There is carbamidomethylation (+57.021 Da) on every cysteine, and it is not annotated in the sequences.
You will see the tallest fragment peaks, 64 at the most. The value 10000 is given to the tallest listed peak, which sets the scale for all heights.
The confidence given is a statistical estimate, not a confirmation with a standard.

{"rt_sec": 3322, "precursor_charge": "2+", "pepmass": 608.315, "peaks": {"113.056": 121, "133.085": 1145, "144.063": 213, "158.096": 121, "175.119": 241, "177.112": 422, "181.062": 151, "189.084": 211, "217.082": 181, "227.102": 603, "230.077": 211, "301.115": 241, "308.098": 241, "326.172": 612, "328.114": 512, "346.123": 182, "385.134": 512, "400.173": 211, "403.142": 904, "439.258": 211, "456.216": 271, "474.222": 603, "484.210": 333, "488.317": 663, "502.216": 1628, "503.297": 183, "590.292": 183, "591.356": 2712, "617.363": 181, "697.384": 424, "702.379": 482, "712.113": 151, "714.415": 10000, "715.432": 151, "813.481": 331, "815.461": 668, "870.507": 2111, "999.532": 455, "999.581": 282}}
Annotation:
* 175.119 = y1
* 488.317 = y4
* 617.363 = y5
* 714.415 = y6
* 813.481 = y7
* 870.507 = y8
* 999.532 = y9
* 217.082 = b2
* 346.123 = b3
* 403.142 = b4
* 502.216 = b5
* 697.384 = y6-NH3
* 328.114 = b3-H2O
* 385.134 = b4-H2O
* 484.210 = b5-H2O
* 189.084 = a2
* 474.222 = a5
* 227.102 = internal PE
* 326.172 = internal VPE
* 439.258 = internal PEVL
Interpretation: DTEGVPEVLTR (99%)
Formula: C51H86N14O20
Calculated mass: 1214.6143 Da
Share of listed intensity explained: 72%
Backbone bonds with an ion: 7 of 10
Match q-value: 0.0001
Order taken from the database: D1-T2, V8-T10

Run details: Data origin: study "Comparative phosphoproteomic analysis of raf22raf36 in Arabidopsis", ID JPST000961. The sample under study is from Arabidopsis thaliana. Enzymatic digestion was performed using trypsin. Mass spectrometer used: TripleTOF 5600.